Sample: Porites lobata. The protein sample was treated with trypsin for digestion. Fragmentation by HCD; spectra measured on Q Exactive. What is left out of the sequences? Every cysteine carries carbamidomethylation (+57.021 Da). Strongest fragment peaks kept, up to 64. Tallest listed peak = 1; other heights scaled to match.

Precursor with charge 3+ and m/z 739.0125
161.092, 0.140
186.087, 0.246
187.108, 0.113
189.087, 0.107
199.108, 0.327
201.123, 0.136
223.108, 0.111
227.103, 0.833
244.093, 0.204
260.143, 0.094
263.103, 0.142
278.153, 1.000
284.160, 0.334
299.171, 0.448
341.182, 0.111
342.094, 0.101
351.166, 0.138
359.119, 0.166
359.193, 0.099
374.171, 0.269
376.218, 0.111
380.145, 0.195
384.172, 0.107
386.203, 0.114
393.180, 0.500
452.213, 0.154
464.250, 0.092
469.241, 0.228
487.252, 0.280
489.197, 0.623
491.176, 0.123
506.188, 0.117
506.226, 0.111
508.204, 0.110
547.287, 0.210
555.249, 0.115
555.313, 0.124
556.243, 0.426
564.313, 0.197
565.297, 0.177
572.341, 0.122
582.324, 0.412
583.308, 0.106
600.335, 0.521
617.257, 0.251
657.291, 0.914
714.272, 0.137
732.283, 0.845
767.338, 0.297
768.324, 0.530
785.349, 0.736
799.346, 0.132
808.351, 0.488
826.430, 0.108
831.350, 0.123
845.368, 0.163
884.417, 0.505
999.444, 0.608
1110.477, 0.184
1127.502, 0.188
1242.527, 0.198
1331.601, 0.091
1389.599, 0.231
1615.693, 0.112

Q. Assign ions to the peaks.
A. 278.153 -> y2; 393.180 -> y3; 556.243 -> y4; 657.291 -> y5; 785.349 -> y6; 884.417 -> y7; 999.444 -> y8; 1127.502 -> y9; 189.087 -> b2; 359.193 -> b4; 1331.601 -> b12; 260.143 -> y2-H2O; 767.338 -> y6-H2O; 768.324 -> y6-NH3; 384.172 -> y6-H2O^2; 1110.477 -> y9-NH3; 555.249 -> y9-H2O^2; 799.346 -> y13-NH3^2; 284.160 -> b3-H2O; 341.182 -> b4-H2O; 583.308 -> b6-H2O; 161.092 -> a2; 199.108 -> internal PE-CO; 201.123 -> internal SL; 227.103 -> internal PE; 244.093 -> internal QD; 374.171 -> internal PEF; 380.145 -> internal TYD; 487.252 -> internal LPEF; 508.204 -> internal QTYD

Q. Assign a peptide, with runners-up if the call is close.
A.
1) TSLGELPEFNQDVQTYDMK	0.99